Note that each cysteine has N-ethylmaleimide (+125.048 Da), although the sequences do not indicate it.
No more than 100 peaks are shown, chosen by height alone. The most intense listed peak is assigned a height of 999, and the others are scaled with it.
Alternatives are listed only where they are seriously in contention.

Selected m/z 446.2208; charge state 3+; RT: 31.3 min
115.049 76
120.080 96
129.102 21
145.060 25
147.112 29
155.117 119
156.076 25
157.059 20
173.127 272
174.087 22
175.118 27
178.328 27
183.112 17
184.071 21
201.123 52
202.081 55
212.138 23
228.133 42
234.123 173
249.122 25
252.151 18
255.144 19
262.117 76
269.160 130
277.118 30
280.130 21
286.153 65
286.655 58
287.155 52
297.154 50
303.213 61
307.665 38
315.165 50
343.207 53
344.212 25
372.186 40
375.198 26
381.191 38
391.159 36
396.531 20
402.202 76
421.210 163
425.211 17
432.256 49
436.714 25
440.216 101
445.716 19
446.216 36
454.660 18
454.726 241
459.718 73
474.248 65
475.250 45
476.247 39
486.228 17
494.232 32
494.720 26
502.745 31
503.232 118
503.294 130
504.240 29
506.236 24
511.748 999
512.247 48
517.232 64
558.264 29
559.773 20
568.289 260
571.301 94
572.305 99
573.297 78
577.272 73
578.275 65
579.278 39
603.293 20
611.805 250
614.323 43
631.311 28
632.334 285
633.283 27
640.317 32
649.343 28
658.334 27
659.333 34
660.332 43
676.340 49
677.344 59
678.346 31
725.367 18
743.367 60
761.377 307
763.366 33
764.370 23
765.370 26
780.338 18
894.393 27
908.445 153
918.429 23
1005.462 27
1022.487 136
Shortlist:
* GGSINFEEAERK | 99%
Modified residues: none
Molecular formula: C56H89N17O21
Calculated mass: 1335.6419 Da
Precursor error: -1.0 ppm
Explained intensity: 68%
Bond coverage: 11 of 11
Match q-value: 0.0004
Peak annotations: 147.112 = y1 | 303.213 = y2 | 432.256 = y3 | 503.294 = y4 | 252.151 = y4++ | 632.334 = y5 | 761.377 = y6 | 381.191 = y6++ | 908.445 = y7 | 454.726 = y7++ | 1022.487 = y8 | 511.748 = y8++ | 568.289 = y9++ | 611.805 = y10++ | 640.317 = y11++ | 115.049 = b2 | 202.081 = b3 | 315.165 = b4 | 129.102 = y1-H2O | 614.323 = y5-H2O | 307.665 = y5-H2O++ | 743.367 = y6-H2O | 372.186 = y6-H2O++ | 1005.462 = y8-NH3 | 502.745 = y8-H2O++ | 503.232 = y8-NH3++ | 559.773 = y9-NH3++ | 603.293 = y10-NH3++ | 631.311 = y11-H2O++ | 184.071 = b3-H2O | 297.154 = b4-H2O | 558.264 = b6-H2O | 174.087 = a3 | 440.216 = parent-H2O+++ | 145.060 = int. GS | 173.127 = int. SI-CO | 183.112 = int. SI-H2O | 201.123 = int. SI | 228.133 = int. IN | 234.123 = int. NF-CO | 249.122 = int. FE-CO | 262.117 = int. NF | 277.118 = int. FE | 286.153 = int. ER | 391.159 = int. NFE | 486.228 = int. EAER | 120.080 = imm. F | 512.247 = y8++ isotope
Likely also present: GRYEAVSPMAPR [z=3] - 175.118 = y1 | 343.207 = y3 | 474.248 = y4 | 506.236 = b4 | 571.301 = y5 | 577.272 = b5 | 658.334 = y6 | 676.340 = b6 | 763.366 = b7

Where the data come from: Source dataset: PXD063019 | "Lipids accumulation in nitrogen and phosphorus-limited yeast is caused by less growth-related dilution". Organisms in this study: Yarrowia lipolytica and Rhodotorula toruloides. Conditions of this sample: strain: IFO0880; material: cells; method: label-free data-dependent acquisition, Orbitrap Fusion Lumos. Enzyme used for proteolysis: trypsin. The method of fragmentation was HCD.